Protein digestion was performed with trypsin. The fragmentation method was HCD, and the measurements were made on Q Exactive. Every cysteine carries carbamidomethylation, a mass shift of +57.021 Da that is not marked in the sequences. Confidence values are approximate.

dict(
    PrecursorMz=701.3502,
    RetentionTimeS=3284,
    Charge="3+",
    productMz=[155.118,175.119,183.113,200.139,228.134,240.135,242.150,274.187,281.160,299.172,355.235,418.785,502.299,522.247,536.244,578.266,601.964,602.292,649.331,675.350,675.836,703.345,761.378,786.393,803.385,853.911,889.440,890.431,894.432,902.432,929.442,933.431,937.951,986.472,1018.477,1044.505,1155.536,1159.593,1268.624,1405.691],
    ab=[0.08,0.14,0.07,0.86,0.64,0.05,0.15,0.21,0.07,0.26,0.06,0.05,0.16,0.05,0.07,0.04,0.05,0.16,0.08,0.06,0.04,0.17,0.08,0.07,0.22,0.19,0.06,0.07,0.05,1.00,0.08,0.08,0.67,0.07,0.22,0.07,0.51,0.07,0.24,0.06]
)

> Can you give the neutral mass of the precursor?
2101.029 Da, found by subtracting 1.00728 from the m/z and multiplying the difference by 3.

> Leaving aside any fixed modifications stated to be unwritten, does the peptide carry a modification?
No, none.

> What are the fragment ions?
175.119 y1 +R; 274.187 y2 +V; 502.299 y4 +VE; 761.378 y7 +SGD; 889.440 y8 +Q; 1018.477 y9 +E; 1155.536 y10 +H; 578.266 y10++; 1268.624 y11 +L; 1405.691 y12 +H; 703.345 y12++; 803.385 y14++ +AE; 853.911 y15++ +T; 902.432 y16++ +P; 937.951 y17++ +A; 228.134 b2 +NI; 299.172 b3 +A; 929.442 y17-NH3++; 281.160 b3-H2O; 200.139 a2; 536.244 PTAEH internal; 649.331 PTAEHL internal

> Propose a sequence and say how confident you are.
NIAPTAEHLHEQSGDVEVR - 0.99

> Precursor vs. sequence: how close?
Calculated m/z 701.3469 implies an error of +4.7 ppm.